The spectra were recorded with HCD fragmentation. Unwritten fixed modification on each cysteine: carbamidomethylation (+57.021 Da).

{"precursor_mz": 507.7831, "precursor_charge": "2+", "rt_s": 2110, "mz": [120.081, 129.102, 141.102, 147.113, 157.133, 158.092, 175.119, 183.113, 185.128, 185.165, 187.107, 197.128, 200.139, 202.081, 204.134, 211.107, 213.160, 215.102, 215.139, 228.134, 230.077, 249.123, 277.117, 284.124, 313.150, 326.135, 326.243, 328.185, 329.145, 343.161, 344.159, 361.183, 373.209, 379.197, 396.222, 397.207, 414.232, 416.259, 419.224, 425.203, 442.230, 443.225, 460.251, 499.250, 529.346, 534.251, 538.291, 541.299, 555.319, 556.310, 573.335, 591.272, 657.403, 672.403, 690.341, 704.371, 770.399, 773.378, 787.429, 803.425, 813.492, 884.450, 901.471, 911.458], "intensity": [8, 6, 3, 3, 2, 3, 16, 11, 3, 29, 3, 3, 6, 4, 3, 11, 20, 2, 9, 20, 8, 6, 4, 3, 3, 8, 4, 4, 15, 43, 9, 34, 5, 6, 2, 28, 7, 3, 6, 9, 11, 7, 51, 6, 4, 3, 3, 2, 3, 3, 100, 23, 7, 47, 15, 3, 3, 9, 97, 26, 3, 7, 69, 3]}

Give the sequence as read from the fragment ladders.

For the precursor at m/z 507.7831 in charge state 2+, the neutral mass is 1013.552 Da.

y ions, from the C-terminus, starting at water plus a proton (19.018):
y1 175.119: +156.101 = R
y? 361.183: +186.064 = a gap that fits W, or A + D, or E + G (order open)
y? 460.251: +99.068 = V
y? 573.335: +113.084 = L/I
y? 672.403: +99.068 = V
y? 787.429: +115.026 = D
y? 901.471: +114.042 = N
Gap from the last y ion to MH+: 113.09 = L/I

The b-ion series, read from the N-terminus, with a start of 1.007 (one proton):
b2 228.134: +227.127 = a gap that fits A + R, or L/I + N, or Q + V (order open)
b3 343.161: +115.027 = D
b4 442.230: +99.069 = V
b5 555.319: +113.089 = L/I

The steps fix LNDVLV{186.064}R, where a mass stands for residues that they leave open. L stands for leucine or isoleucine, which have the same mass.

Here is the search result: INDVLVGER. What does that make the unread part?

GE accounts for the 186.064 gap (calc. 186.064).
Calculated mass 1013.551 Da; observed 1013.552 Da.

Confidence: very high, 99%
Peak assignments: 158.092 -> y1-NH3, 175.119 -> y1, 185.165 -> internal-VL-CO, 187.107 -> internal-DV-CO, 200.139 -> a2, 202.081 -> internal-ND-CO, 211.107 -> b2-NH3, 213.160 -> internal-VL, 215.102 -> internal-DV, 228.134 -> b2, 230.077 -> internal-ND, 326.135 -> b3-NH3, 328.185 -> internal-DVL, 329.145 -> internal-NDV, 343.161 -> b3, 344.159 -> y3-NH3, 361.183 -> y3, 414.232 -> a4, 425.203 -> b4-NH3, 442.230 -> b4, 443.225 -> y4-NH3, 460.251 -> y4, 538.291 -> b5-NH3, 555.319 -> b5, 556.310 -> y5-NH3, 573.335 -> y5, 672.403 -> y6, 770.399 -> y7-NH3, 787.429 -> y7, 884.450 -> y8-NH3, 901.471 -> y8